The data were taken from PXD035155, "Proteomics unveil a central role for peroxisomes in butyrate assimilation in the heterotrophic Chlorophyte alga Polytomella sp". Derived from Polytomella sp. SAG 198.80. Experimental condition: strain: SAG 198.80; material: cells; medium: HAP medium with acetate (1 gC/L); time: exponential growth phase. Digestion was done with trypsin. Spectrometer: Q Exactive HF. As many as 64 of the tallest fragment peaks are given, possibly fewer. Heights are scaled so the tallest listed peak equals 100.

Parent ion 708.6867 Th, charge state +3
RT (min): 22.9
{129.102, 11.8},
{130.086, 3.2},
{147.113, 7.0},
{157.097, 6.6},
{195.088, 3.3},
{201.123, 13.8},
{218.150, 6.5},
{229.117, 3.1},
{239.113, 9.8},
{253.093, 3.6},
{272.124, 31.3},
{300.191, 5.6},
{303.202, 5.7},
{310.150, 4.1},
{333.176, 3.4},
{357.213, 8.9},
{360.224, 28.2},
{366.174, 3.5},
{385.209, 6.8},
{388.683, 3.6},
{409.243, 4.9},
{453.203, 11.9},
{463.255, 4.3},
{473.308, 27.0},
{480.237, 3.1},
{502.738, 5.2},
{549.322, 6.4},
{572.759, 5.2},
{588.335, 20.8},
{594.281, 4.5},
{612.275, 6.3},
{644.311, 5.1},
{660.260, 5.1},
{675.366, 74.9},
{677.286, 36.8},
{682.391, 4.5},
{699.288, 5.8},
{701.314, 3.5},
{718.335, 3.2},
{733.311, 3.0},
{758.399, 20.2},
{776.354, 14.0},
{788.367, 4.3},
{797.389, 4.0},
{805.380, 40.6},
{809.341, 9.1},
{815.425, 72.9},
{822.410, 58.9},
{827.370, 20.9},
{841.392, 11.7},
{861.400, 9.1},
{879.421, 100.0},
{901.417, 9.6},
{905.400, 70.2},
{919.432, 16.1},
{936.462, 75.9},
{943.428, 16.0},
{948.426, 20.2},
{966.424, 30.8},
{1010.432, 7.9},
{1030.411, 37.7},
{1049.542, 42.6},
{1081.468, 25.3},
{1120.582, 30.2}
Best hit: M(ox)KSANEVEVALNDGTSTTLK
Certainty: 0.90
Mods: oxidation on M1; Elemental formula: C87H150N24O35S; Precursor mass error: -1.6 ppm; Matched intensity: 35%; Bond coverage: 9 of 19; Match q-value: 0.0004; From protein: Dihydrolipoyl dehydrogenase (PPAR00522_LOCUS5763, A0A6U0UY25); Location: 153-172
Peak identities: 129.10 = y1-H2O+, 130.09 = y1-NH3+, 147.11 = y1+, 388.68 = b7++, 453.20 = b8++, 502.74 = b9++, 549.32 = y5+, 660.26 = b6-NH3+, 677.29 = b6+, 776.35 = b7+, 788.37 = b15++, 822.41 = y8+, 905.40 = b8+, 919.43 = y9-NH3+, 936.46 = y9+, 1049.54 = y10+, 1120.58 = y11+